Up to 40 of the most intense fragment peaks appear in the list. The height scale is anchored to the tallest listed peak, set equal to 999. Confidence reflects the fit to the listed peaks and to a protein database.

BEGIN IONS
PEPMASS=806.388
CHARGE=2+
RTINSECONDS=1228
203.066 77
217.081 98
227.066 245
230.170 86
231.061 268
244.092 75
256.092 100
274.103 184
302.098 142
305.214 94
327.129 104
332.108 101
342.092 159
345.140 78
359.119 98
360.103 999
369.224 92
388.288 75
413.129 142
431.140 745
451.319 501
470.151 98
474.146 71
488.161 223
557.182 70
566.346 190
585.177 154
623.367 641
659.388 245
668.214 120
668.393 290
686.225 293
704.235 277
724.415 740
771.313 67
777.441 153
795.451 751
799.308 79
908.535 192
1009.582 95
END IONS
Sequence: [+42.0106]-SDDAGDTLATGDK[+304.2071]
Match confidence: very strong, 99%
Also possible: none
Modifications: acetylation on the N-terminus and a TMTpro tag on K13; Cleavages seen: 10 of 12; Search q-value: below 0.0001; Protein: Protein NOXP20 (FAM114A1, Q8IWE2); Organism: Homo sapiens; Stretches of unproven order: S1-D3
What each peak is:
203.066: internal DD-CO
217.081: a2
227.066: b2-H2O
231.061: internal DD
244.092: internal DAG
256.092: internal GDT-H2O
274.103: internal GDT
302.098: internal DDA
305.214: whole tag
332.108: a3
342.092: b3-H2O
345.140: internal AGDT
359.119: internal DDAG
360.103: b3
413.129: b4-H2O
431.140: b4
451.319: y1
470.151: b5-H2O
488.161: b5
566.346: y2
585.177: b6-H2O
623.367: y3
686.225: b7-H2O
704.235: b7
724.415: y4
777.441: y5-H2O
795.451: y5
799.308: b8-H2O
908.535: y6
1009.582: y7

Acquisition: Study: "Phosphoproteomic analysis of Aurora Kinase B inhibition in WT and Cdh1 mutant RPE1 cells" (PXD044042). Source organism: Homo sapiens. Recorded for this sample: strain: RPE1; material: cells; tmt mix: wild type and Cdh1 mutant, barasertib and untreated. Digestion enzyme: trypsin. The instrument was Orbitrap Eclipse, and the fragmentation method was HCD.